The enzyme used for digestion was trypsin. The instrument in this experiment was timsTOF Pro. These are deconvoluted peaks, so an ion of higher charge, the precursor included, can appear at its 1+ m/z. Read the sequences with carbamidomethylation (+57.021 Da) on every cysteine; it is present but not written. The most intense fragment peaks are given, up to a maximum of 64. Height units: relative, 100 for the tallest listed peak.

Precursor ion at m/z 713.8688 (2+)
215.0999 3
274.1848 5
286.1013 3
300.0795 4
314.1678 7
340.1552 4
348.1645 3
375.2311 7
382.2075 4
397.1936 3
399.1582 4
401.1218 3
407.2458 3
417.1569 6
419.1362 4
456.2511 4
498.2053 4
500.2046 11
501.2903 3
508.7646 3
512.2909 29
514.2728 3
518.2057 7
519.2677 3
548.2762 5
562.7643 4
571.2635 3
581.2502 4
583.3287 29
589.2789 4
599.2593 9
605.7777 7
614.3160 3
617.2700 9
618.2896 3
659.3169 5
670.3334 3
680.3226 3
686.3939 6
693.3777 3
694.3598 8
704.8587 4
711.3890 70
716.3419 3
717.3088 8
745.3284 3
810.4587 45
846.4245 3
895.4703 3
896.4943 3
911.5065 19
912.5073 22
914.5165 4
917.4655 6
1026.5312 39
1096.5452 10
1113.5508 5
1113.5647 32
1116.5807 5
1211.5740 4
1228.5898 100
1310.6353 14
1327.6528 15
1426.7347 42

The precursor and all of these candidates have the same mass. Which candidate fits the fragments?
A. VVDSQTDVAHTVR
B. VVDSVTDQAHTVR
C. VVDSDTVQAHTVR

C

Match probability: 99%
Explained peaks: int VD 215.0999, y2 274.1848, b3 314.1678, y3 375.2311, int VDSD 417.1569, int DSDT 419.1362, y8^2 456.2511, y4 512.2909, y10-18^2 548.2762, y5 583.3287, a6 589.2789, b6-18 599.2593, b6 617.2700, b12-17^2 618.2896, y6-18 693.3777, y6-17 694.3598, parent-18^2 704.8587, y6 711.3890, b7 716.3419, y7 810.4587, y8 911.5065, y9 1026.5312, y10-17 1096.5452, y10 1113.5647, y11-17 1211.5740, y11 1228.5898, y12-17 1310.6353, y12 1327.6528